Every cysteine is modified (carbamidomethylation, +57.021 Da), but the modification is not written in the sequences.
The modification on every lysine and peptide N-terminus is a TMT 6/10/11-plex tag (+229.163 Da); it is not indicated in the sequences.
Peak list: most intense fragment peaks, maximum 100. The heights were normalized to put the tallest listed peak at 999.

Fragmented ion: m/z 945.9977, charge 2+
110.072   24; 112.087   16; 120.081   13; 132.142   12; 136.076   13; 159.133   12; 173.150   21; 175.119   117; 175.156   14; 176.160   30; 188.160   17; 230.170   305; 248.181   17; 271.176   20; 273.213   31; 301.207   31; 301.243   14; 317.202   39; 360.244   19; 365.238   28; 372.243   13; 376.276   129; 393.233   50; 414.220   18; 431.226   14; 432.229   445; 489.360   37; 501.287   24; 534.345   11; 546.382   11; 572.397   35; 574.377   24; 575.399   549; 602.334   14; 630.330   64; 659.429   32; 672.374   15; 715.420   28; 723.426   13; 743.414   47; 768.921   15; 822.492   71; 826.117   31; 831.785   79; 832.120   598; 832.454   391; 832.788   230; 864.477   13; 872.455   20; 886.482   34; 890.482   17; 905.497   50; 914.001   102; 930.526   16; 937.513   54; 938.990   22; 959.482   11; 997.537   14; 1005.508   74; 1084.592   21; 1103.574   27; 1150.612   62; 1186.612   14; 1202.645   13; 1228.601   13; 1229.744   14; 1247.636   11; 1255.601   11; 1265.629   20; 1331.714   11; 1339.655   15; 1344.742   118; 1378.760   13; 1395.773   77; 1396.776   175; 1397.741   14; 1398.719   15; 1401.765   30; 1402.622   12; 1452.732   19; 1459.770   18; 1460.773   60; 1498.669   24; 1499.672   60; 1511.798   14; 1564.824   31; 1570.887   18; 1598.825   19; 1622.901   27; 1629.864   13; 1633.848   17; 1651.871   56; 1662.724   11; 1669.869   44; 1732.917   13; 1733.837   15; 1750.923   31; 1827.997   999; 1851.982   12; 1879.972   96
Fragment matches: 376.276: y1+ +K, 489.360: y2+ +I, 723.426: y4+ +SM[Oxidation], 1459.770: y10+, 317.202: b1+ +S, 432.229: b2+ +D, 630.330: b4+ +PT, 743.414: b5+ +L, 890.482: b6+ +F, 1005.508: b7+ +D, 1255.601: b9+ +YS, 572.397: y3-CH4SO+, 659.429: y4-CH4SO+, 822.492: y5-CH4SO+, 937.513: y6-CH4SO+, 1084.592: y7-CH4SO+, 1395.773: y10-CH4SO+, 414.220: b2-H2O+, 501.287: a3+, 602.334: a4+, 715.420: a5+, 914.001: prec-CH4SO++, 120.081: F immonium, 136.076: Y immonium, 230.170: whole tag
Call: SDPTLFDYSM[Oxidation]IK (almost certain)
Error: -2.2 ppm; Matched intensity: 26%; Cleavages seen: 10 of 11; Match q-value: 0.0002; Observed mass: 1889.981 Da

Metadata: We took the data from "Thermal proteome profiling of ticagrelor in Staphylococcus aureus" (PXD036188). The material is from Staphylococcus aureus. The sample: tmt mix: ticagrelor doses and temperatures (2D thermal proteome profiling). Proteins were subjected to digestion with trypsin. Instrument for these spectra: Q Exactive.